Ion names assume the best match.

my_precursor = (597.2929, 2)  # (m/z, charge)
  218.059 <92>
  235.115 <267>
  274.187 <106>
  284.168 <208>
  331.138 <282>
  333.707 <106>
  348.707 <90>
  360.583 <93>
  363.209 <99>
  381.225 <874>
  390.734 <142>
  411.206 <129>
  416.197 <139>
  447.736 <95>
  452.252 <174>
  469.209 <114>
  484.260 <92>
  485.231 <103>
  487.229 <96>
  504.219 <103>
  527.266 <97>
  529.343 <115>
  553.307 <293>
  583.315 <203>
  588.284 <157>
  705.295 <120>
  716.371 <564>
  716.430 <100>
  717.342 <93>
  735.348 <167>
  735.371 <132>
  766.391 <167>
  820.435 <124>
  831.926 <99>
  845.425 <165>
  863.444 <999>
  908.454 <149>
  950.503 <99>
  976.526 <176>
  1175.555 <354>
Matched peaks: 284.168 (y2), 381.225 (y3), 553.307 (y5), 716.371 (y6), 863.444 (y7), 976.526 (y8), 218.059 (b2), 331.138 (b3), 845.425 (y7-H2O), 588.284 (precursor-H2O²⁺)
First choice: C(+57.02)GIFYTAPHK, high, 99%
PTMs: carbamidomethylation on C1; Error: +1.1 ppm; Cleavages seen: 6 of 9; Precursor neutral mass: 1192.571 Da; Residues the ladder does not order: C1-G2, T6-A7, H9-K10

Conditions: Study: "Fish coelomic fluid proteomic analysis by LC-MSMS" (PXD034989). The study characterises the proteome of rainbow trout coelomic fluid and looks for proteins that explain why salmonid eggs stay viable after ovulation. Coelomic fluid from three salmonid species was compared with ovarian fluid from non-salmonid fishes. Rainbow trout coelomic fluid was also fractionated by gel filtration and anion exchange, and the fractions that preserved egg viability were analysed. Enzyme used for proteolysis: trypsin. Acquired on timsTOF Pro.